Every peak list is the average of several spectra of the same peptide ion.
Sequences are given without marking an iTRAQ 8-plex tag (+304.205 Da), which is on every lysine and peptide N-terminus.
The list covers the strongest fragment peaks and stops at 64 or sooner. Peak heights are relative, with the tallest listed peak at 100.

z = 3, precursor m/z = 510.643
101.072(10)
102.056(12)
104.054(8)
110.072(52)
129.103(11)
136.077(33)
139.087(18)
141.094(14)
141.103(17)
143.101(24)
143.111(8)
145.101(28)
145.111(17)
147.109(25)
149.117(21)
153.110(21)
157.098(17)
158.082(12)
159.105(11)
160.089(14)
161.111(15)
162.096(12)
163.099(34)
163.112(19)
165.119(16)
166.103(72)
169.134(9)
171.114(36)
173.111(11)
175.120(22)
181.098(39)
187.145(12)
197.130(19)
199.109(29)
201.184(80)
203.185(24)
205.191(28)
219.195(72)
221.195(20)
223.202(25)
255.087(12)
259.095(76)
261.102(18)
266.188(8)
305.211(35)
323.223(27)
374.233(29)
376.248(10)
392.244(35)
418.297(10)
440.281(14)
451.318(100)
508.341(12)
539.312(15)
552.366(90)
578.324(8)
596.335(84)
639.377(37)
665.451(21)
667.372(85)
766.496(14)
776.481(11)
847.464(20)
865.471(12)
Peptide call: SFGAPTITK (0.99)
Calculated monoisotopic mass: 1528.9075 Da; Share of listed intensity explained: 32%; Bonds covered: 8 of 8; Stretches of unproven order: none
Annotation: 451.318 -> y1+, 552.366 -> y2+, 667.372 -> b4+, 596.335 -> b3+, 639.377 -> a4+, 305.211 -> whole tag, 392.244 -> b1+, 665.451 -> y3+, 847.464 -> b6-H2O+, 539.312 -> b2+, 766.496 -> y4+, 865.471 -> b6+, 578.324 -> b3-H2O+

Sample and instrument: Organism: Escherichia coli. Method used for fragmentation: HCD.